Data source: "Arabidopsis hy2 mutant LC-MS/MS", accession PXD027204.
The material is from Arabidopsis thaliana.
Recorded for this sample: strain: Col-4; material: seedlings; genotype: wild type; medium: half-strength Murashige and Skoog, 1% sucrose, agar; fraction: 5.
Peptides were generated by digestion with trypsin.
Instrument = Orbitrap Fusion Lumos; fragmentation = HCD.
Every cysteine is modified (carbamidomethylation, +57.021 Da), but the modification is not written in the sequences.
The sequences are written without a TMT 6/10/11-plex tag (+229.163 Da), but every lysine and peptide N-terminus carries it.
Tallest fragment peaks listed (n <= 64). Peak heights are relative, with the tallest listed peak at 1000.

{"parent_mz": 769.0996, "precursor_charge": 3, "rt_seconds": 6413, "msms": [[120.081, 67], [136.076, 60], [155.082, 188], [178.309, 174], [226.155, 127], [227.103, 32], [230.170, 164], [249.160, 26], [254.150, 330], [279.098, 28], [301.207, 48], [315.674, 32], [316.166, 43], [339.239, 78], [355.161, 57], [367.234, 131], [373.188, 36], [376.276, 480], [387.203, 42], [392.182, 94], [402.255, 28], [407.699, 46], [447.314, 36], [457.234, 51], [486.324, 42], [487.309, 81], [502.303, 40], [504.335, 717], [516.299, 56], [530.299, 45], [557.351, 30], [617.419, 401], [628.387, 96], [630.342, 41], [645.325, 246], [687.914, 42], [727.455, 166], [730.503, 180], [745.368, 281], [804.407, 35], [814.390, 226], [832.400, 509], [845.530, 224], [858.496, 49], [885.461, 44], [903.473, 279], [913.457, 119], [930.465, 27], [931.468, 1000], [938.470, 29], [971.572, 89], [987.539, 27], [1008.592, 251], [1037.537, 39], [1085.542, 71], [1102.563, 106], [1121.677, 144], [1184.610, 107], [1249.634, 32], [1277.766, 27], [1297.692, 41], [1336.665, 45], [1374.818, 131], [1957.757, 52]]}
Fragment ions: b7 (931.468); y2 (504.335); b6 (832.400); y1 (376.276); y3 (617.419); int. VPG (254.150); b5 (745.368); a7 (903.473); y6 (1008.592); int. PGVLYD (645.325); b6-H2O (814.390); y5 (845.530); int. PG (155.082); y4 (730.503); intact tag (230.170); y7 (1121.677); int. PGVL (367.234); y10 (1374.818); b7-H2O (913.457); b10 (1184.610); int. LYD (392.182); y2-NH3 (487.309); b9 (1085.542); immonium Y (136.076); b3 (516.299); b1 (301.207); int. PGVLY (530.299); y2-H2O (486.324); y10++ (687.914); b11 (1297.692); b4 (630.342); a6 (804.407); b2 (402.255); int. YD (279.098); y9 (1277.766)
Interpretation: ATNNDSVPGVLYDLLQK
Est. probability: 99%
Modifications: only the fixed ones
Monoisotopic mass: 2304.2731 Da
Mass error: +1.7 ppm
Cleavages seen: 16 of 16
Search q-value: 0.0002
Residues the ladder does not order: none
Probable second peptide in the scan: DVLAVMEDFSPEQLGAK, 3+, precursor 769.75. Ions: y2 (447.314); b3 (557.351); b4 (628.387); b5 (727.455); b6 (858.496); y7 (971.572); b7 (987.539); b8 (1102.563); b9 (1249.634); b10 (1336.665)